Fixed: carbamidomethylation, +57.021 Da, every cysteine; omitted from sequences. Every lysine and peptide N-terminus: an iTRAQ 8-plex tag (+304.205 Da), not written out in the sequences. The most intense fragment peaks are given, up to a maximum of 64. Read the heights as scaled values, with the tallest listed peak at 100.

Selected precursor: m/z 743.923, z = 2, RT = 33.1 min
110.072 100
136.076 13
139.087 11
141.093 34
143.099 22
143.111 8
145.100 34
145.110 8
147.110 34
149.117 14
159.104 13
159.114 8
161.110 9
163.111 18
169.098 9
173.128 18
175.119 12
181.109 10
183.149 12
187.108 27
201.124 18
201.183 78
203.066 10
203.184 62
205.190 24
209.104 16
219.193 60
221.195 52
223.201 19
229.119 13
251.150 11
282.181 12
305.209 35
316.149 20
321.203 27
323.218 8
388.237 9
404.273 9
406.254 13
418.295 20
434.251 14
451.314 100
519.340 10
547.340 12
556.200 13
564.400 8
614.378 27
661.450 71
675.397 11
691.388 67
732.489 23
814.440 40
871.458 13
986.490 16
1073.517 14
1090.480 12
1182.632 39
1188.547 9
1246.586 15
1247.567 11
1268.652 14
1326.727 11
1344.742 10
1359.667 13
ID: LEQMTEK
Chance of being right: 85%
Other candidates: anything else (15%)
PTMs: only the fixed ones; Calculated monoisotopic mass: 1485.8322 Da; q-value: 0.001; From protein: Putative RNA polymerase-associated protein RTF1-like (C7M84_013768, A0A3R7SN67); Organism: Penaeus vannamei; Measured neutral mass: 1485.831 Da
Annotation: b1 at 418.295, y1 at 451.314, a2 at 519.340, b2 at 547.340, b3 at 675.397

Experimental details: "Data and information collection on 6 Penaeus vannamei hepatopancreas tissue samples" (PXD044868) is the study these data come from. Derived from Penaeus vannamei. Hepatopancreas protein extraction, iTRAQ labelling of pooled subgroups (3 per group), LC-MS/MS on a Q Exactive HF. Recorded for this sample: material: hepatopancreas; treatment: white spot syndrome virus infection; time: 12 h post infection. Digestion protease: trypsin. What were the spectra measured on? Q Exactive HF.